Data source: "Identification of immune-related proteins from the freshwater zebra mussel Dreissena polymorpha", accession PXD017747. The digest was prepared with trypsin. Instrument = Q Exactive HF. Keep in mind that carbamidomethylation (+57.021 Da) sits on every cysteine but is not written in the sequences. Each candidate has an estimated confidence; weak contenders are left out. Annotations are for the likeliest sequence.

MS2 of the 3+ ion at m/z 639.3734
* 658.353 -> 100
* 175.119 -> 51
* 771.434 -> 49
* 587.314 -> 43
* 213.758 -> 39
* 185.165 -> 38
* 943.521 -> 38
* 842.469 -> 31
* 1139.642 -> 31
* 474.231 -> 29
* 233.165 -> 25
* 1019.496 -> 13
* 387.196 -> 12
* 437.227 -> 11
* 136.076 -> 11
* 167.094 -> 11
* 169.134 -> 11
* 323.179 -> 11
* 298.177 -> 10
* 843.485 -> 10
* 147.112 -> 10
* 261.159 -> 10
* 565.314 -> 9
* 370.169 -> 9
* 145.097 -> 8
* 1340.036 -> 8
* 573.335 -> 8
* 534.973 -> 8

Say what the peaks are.
* 175.119 = y1+
* 387.196 = y3+
* 474.231 = y4+
* 587.314 = y5+
* 658.353 = y6+
* 771.434 = y7+
* 842.469 = y8+
* 943.521 = y9+
* 1139.642 = y11+
* 573.335 = b11++
* 370.169 = y3-NH3+
* 843.485 = y16-H2O++
* 185.165 = a2+
* 298.177 = internal PVT
* 437.227 = internal KGHN

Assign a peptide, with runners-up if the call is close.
{"VLKGHNKPVTALALSPDR": "99%"}

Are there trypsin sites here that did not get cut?
Total missed: 1 (after K3).

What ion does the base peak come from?
Peak at m/z 658.353, assigned y6+: the last 6 residues (ALSPDR), charge 1+.

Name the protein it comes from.
Actin-interacting protein 1 (DPMN_067176, A0A9D4BL51), residues 318 to 335.